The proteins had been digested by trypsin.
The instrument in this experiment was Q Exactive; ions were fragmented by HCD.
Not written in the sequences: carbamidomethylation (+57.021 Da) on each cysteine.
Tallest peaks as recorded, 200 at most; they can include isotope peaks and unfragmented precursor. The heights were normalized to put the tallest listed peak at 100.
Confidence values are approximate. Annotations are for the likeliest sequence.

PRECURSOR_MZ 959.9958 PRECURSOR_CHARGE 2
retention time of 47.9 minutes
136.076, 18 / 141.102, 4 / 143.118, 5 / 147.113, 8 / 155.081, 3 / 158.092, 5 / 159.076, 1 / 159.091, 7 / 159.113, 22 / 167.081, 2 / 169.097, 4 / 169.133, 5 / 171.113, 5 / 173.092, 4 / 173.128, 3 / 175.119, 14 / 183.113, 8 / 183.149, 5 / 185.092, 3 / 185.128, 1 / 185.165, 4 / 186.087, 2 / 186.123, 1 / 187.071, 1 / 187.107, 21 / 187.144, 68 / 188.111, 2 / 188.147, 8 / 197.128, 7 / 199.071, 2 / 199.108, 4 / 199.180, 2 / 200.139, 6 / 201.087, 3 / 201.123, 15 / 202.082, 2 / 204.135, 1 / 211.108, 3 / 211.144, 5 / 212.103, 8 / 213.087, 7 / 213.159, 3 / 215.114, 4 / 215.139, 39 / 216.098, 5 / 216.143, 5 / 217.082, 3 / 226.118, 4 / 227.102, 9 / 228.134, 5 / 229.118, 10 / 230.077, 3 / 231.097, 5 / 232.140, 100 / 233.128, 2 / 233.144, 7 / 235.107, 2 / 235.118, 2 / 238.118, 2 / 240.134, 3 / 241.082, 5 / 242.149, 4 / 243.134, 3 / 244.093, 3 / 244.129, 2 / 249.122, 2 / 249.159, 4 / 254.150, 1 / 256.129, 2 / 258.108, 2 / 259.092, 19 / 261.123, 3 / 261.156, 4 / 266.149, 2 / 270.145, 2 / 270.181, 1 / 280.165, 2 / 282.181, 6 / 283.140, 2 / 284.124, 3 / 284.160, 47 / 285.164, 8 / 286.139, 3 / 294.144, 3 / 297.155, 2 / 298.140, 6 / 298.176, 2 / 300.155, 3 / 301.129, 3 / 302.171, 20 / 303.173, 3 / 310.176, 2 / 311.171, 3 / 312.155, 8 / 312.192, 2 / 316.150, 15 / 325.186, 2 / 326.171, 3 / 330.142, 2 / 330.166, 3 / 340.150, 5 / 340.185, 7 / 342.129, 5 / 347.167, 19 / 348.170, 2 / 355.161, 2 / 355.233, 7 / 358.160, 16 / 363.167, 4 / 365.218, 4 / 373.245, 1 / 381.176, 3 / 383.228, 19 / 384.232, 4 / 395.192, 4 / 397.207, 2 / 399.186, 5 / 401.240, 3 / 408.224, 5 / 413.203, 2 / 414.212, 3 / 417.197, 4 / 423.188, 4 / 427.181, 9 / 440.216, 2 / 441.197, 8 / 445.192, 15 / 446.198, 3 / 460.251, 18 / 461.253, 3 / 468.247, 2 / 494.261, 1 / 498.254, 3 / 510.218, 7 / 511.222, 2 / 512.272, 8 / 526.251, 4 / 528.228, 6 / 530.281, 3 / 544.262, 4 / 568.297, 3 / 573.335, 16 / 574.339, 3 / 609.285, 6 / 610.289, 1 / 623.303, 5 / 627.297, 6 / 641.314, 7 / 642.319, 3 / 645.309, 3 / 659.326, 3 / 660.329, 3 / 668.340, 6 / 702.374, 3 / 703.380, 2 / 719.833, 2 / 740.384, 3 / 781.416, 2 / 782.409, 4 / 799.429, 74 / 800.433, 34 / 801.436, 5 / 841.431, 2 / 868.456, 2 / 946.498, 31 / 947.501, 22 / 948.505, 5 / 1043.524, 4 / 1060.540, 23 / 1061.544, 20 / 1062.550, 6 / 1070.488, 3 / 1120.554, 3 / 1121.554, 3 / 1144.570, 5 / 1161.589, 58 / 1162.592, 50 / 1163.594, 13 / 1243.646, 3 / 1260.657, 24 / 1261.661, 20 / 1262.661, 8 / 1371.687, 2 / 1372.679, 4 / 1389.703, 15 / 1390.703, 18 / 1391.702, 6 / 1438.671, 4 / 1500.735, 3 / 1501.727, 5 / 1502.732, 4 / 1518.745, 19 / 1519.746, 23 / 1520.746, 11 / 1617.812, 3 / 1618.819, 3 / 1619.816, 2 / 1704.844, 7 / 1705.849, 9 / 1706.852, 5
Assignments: 175.119 (y1+), 232.140 (y2+), 347.167 (y3+), 460.251 (y4+), 573.335 (y5+), 702.374 (y6+), 799.429 (y7+), 946.498 (y8+), 1060.540 (y9+), 1161.589 (y10+), 1260.657 (y11+), 1389.703 (y12+), 1518.745 (y13+), 1617.812 (y14+), 1704.844 (y15+), 215.139 (b2+), 302.171 (b3+), 401.240 (b4+), 530.281 (b5+), 659.326 (b6+), 1120.554 (b10+), 158.092 (y1-NH3+), 215.114 (y2-NH3+), 330.142 (y3-NH3+), 781.416 (y7-H2O+), 782.409 (y7-NH3+), 1043.524 (y9-NH3+), 1144.570 (y10-NH3+), 1371.687 (y12-H2O+), 1372.679 (y12-NH3+), 1500.735 (y13-H2O+), 1501.727 (y13-NH3+), 197.128 (b2-H2O+), 284.160 (b3-H2O+), 383.228 (b4-H2O+), 512.272 (b5-H2O+), 641.314 (b6-H2O+), 740.384 (b7-H2O+), 841.431 (b8-H2O+), 187.144 (a2+), 373.245 (a4+), 159.113 (int. SV-CO), 169.097 (int. SV-H2O), 173.128 (int. IS-CO), 183.113 (int. IS-H2O), 187.107 (int. SV), 199.108 (int. PE-CO), 201.123 (int. IS), 211.108 (int. VE-H2O), 216.098 (int. TN), 227.102 (int. PE), 229.118 (int. VE), 231.097 (int. EE-CO), 241.082 (int. EE-H2O), 243.134 (int. EI), 259.092 (int. EE), 286.139 (int. LDG), 298.140 (int. SVE-H2O), 312.155 (int. EVT-H2O), 316.150 (int. SVE), 330.166 (int. EVT), 340.150 (int. VEE-H2O), 340.185 (int. PEI), 358.160 (int. VEE), 363.167 (int. TNF), 445.192 (int. SVEE), 568.297 (int. PEILD), 188.111 (int. SV isotope), 188.147 (a2+ isotope), 216.143 (b2+ isotope), 233.144 (y2+ isotope), 285.164 (b3-H2O+ isotope), 303.173 (b3+ isotope), 348.170 (y3+ isotope), 384.232 (b4-H2O+ isotope), 446.198 (int. SVEE isotope), 461.253 (y4+ isotope), 574.339 (y5+ isotope), 642.319 (b6-H2O+ isotope), 703.380 (y6+ isotope), 800.433 (y7+ isotope), 801.436 (y7+ 2nd isotope), 947.501 (y8+ isotope), 948.505 (y8+ 2nd isotope), 1061.544 (y9+ isotope), 1062.550 (y9+ 2nd isotope), 1121.554 (b10+ isotope), 1162.592 (y10+ isotope), 1163.594 (y10+ 2nd isotope), 1261.661 (y11+ isotope), 1262.661 (y11+ 2nd isotope), 1390.703 (y12+ isotope), 1391.702 (y12+ 2nd isotope), 1502.732 (y13-NH3+ isotope), 1519.746 (y13+ isotope), 1520.746 (y13+ 2nd isotope), 1618.819 (y14+ isotope), 1619.816 (y14+ 2nd isotope), 1705.849 (y15+ isotope), 1706.852 (y15+ 2nd isotope)
Best hit: TISVEEVTNFPEILDGR 0.99
PTMs: none
Chemical formula: C84H135N21O30
Theoretical neutral mass: 1917.9684 Da
Error: +4.5 ppm
Share of listed intensity explained: 77%
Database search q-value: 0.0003
Residues the ladder does not order: T1-I2